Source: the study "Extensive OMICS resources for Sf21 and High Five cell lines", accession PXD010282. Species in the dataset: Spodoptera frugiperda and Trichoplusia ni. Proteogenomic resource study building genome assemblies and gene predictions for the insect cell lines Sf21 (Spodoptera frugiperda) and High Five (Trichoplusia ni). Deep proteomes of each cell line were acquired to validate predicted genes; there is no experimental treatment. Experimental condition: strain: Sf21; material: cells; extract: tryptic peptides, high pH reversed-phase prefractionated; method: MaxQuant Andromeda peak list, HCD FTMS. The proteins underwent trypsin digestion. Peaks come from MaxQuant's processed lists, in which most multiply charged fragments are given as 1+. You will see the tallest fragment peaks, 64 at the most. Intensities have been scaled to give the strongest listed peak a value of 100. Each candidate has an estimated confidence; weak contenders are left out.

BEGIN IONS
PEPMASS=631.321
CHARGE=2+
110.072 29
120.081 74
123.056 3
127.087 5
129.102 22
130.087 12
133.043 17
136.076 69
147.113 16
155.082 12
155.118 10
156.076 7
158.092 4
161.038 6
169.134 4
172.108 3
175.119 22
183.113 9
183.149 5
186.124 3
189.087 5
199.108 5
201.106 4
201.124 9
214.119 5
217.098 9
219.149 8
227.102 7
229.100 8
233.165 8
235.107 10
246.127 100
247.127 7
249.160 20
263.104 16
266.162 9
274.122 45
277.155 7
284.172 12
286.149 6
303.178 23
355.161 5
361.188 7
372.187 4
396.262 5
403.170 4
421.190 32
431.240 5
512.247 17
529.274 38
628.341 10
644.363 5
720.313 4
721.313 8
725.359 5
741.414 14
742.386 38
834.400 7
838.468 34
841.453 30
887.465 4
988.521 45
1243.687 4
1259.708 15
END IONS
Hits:
  C[Carbamidomethyl]LFVNVPEQR (very high, 99%)
Molecular formula: C55H88N16O16S | Theoretical neutral mass: 1260.6285 Da | Explained intensity: 54% | Bond coverage: 7 of 9 | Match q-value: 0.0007 | Neutral mass: 1260.627 Da | Residues the ladder does not order: C1-L2, P7-E8
Peak labels: y1 (175.119) | y2 (303.178) | y4 (529.274) | y5 (628.341) | y6 (742.386) | y7 (841.453) | y8 (988.521) | b2 (274.122) | b3 (421.190) | y1-NH3 (158.092) | y2-NH3 (286.149) | y4-NH3 (512.247) | y6-NH3 (725.359) | a1 (133.043) | a2 (246.127) | internal-VN-CO (186.124) | internal-PE-CO (199.108) | internal-VN (214.119) | internal-PE (227.102) | internal-PEQ (355.161) | internal-FVN (361.188) | immonium F (120.081)